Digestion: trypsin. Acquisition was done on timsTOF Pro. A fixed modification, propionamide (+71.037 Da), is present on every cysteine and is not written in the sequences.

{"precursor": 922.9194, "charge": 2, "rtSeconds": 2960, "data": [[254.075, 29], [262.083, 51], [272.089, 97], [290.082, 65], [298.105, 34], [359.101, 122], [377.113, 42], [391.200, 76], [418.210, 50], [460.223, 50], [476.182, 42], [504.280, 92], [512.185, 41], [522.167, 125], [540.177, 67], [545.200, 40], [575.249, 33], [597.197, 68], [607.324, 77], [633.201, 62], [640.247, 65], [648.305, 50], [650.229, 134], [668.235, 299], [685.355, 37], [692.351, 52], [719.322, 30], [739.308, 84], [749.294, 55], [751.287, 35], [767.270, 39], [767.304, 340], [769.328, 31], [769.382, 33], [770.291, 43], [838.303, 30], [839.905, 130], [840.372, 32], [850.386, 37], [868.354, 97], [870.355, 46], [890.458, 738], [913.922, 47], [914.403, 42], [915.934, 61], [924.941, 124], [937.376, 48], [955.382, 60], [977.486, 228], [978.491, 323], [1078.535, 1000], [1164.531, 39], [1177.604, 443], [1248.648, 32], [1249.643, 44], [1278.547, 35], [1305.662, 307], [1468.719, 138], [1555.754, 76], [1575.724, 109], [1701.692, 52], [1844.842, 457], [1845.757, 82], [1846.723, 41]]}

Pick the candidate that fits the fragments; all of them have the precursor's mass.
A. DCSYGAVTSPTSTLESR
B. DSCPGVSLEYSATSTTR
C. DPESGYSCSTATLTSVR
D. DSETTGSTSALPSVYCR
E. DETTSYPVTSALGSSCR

Answer: A
Per candidate, the matched b and y ions number 19 for A, 2 for B, 0 for C, 1 for D and 0 for E.

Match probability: 99%
What each peak is: 262.083 = a2; 290.082 = b2; 359.101 = b3-H2O; 377.113 = b3; 391.200 = y3; 504.280 = y4; 512.185 = a4; 522.167 = b4-H2O; 540.177 = b4; 597.197 = b5; 650.229 = b6-H2O; 668.235 = b6; 692.351 = y6; 739.308 = a7; 749.294 = b7-H2O; 767.304 = b7; 769.382 = y15-H2O(2+); 868.354 = b8; 890.458 = y8; 913.922 = precursor-H2O(2+); 914.403 = precursor-NH3(2+); 937.376 = b9-H2O; 955.382 = b9; 977.486 = y9; 1078.535 = y10; 1177.604 = y11; 1248.648 = y12; 1249.643 = y12 isotope; 1305.662 = y13; 1468.719 = y14; 1555.754 = y15; 1844.842 = precursor